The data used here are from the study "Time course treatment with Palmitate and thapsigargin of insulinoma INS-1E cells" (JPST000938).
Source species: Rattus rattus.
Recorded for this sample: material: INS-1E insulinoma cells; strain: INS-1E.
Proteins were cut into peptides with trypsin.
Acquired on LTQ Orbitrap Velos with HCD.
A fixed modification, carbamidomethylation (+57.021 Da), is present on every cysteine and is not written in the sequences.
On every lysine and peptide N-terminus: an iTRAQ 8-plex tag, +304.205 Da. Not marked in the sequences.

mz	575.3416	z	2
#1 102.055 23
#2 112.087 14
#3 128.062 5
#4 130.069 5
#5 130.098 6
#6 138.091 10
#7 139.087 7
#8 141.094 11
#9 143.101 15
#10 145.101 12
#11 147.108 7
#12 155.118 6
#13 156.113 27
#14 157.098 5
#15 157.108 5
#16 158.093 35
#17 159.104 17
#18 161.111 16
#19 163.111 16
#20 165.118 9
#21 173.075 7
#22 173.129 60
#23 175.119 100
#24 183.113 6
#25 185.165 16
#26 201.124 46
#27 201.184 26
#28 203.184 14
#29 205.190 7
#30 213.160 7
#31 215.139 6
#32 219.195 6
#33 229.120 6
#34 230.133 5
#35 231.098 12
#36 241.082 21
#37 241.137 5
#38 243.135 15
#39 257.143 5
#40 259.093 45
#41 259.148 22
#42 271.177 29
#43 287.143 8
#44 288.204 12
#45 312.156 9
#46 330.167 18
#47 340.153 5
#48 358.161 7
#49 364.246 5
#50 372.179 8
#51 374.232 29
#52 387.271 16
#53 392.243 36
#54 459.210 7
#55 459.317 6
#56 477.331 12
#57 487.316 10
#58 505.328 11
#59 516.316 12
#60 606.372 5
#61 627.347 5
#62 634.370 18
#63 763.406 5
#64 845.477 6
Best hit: SLEEVLR
Reliability: fairly high
Next best: SIEEVLR (very low)
The I/L forms fit the peaks equally well.
PTMs: only the fixed ones
Matched intensity: 39%
Neutral mass: 1148.669 Da
Order not shown by the fragments: none
Peaks accounted for for the leading candidate:
Imm-E	102.055
Imm-R-NH3	112.087
y1-H2O	157.108
y1-NH3	158.093
y1	175.119
y2-NH3	271.177
y2	288.204
int(EEV-H2O)	340.153
int(EEV)	358.161
a1	364.246
int(LEE)	372.179
y3	387.271
b1	392.243
a2	477.331
b2-H2O	487.316
b2	505.328
y4	516.316
a3	606.372
y5-H2O	627.347
b3	634.370
b4	763.406